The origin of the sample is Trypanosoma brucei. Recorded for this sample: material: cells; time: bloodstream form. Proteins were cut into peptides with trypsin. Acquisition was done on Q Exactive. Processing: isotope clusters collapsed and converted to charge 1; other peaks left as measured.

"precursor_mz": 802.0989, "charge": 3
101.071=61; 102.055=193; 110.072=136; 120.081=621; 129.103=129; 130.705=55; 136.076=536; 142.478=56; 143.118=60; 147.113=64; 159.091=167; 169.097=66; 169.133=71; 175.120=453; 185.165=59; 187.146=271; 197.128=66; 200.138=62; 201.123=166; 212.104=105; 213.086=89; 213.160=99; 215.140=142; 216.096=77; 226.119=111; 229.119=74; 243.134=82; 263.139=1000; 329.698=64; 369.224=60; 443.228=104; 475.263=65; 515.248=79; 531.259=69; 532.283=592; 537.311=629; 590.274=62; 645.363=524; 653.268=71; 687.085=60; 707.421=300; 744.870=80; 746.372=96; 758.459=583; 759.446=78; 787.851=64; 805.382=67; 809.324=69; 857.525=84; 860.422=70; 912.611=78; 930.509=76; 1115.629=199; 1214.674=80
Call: SAPAGSAFITSSIVGSNVILGSNVR
Certainty: highly likely, 90%
Mods: none
Explained intensity: 37%
Source protein: Translation initiation factor eIF2B subunit gamma (Tb11.01.3570, Q383B0)
Position in protein: 504-528
Organism: Trypanosoma brucei
Precursor neutral mass: 2403.275 Da
Fragment assignments:
120.081 → Imm-F
532.283 → y(5)
758.459 → y(7)
645.363 → y(6)
175.120 → y(1)
1115.629 → y(11)
226.119 → PAG internal
857.525 → y(8)
1214.674 → y(12)
515.248 → y(5)-NH3
531.259 → PAGSAF internal
475.263 → y(4)